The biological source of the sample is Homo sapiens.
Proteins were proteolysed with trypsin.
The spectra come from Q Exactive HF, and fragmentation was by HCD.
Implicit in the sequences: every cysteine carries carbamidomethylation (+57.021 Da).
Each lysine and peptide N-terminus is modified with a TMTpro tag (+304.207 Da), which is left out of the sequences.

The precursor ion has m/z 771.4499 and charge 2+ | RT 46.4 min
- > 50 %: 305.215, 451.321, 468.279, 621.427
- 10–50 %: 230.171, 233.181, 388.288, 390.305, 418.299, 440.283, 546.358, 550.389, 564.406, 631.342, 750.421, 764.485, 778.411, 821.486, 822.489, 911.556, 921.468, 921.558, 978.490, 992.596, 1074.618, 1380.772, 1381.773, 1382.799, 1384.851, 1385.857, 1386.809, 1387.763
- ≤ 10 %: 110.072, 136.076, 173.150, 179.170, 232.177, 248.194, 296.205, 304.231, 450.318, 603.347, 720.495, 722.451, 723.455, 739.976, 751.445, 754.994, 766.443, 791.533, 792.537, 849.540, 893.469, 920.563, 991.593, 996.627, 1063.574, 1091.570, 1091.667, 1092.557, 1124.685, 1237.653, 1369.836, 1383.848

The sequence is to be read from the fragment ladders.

At charge 2+, a precursor m/z of 771.4499 gives a neutral mass of 1540.885 Da.

From the C-terminus, the y series, with water plus one proton (19.018) as its origin:
y1 451.321: +432.303 = K(+304.21)
y2 564.406: +113.085 = L/I
y3 621.427: +57.021 = G
y4 764.485: +143.058 = E(+14.02)
y5 911.556: +147.071 = F
y6 1074.618: +163.062 = Y
MH+ - last y ion: 467.27 = Y with the terminal +304.21

b ladder, read from the N-terminal end, beginning with a proton (1.007):
b1 468.279: +467.272 = Y with the terminal +304.21
b2 631.342: +163.063 = Y
b3 778.411: +147.069 = F
b4 921.468: +143.057 = E(+14.02)
b5 978.490: +57.022 = G
b6 1091.570: +113.080 = L/I
The last b ion falls 432.31 short of MH+ minus water, which corresponds to K(+304.21)

The matched sequence, YYFE[Methyl]GIK, has a theoretical mass of 1540.879 Da. Telling L from I takes more than these masses.

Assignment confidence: 90%
Identified fragments: 136.08 is immonium Y, 305.22 is tag ion, 440.28 is a1, 451.32 is y1, 468.28 is b1, 564.41 is y2, 603.35 is a2, 621.43 is y3, 631.34 is b2, 750.42 is a3, 764.49 is y4, 778.41 is b3, 893.47 is a4, 911.56 is y5, 921.47 is b4, 978.49 is b5, 1063.57 is a6, 1074.62 is y6, 1091.57 is b6